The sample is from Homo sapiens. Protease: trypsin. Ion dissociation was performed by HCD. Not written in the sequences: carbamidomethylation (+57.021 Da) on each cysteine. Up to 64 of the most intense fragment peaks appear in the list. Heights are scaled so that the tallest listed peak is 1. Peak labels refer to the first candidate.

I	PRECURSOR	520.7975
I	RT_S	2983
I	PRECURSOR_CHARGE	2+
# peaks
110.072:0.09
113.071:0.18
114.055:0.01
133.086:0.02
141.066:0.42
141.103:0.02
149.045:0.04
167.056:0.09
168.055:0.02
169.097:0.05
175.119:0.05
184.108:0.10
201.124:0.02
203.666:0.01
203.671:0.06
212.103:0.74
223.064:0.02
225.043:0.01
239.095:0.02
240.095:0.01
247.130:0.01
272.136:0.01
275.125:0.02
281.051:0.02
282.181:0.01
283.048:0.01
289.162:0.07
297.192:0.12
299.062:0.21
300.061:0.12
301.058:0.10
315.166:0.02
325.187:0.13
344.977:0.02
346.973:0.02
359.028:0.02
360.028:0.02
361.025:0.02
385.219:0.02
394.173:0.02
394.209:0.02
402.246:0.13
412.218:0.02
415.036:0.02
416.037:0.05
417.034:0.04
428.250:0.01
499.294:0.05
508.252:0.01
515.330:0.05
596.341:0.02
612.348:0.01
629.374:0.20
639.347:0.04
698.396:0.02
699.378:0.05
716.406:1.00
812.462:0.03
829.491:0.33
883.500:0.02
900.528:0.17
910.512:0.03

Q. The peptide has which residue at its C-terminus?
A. Arginine (R)

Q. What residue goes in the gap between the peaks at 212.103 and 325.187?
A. The distance between the peaks is 113.084, which fits the residue mass of leucine or isoleucine (L/I), 113.084.

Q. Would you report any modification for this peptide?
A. Yes. Mods: carbamylation on the N-terminus.

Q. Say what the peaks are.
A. {"175.119": "y1", "289.162": "y2", "402.246": "y3", "515.330": "y4", "629.374": "y5", "716.406": "y6", "829.491": "y7", "900.528": "y8", "141.066": "b1", "212.103": "b2", "325.187": "b3", "412.218": "b4", "639.347": "b6", "272.136": "y2-17", "385.219": "y3-17", "612.348": "y5-17", "698.396": "y6-18", "699.378": "y6-17", "812.462": "y7-17", "883.500": "y8-17", "394.209": "b4-18", "508.252": "b5-18", "113.071": "a1", "184.108": "a2", "297.192": "a3", "201.124": "internal-IS", "315.166": "internal-ISN", "428.250": "internal-ISNI"}

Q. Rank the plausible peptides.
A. (+43.01)-PAISNILNR
Confidence: near certain, 99%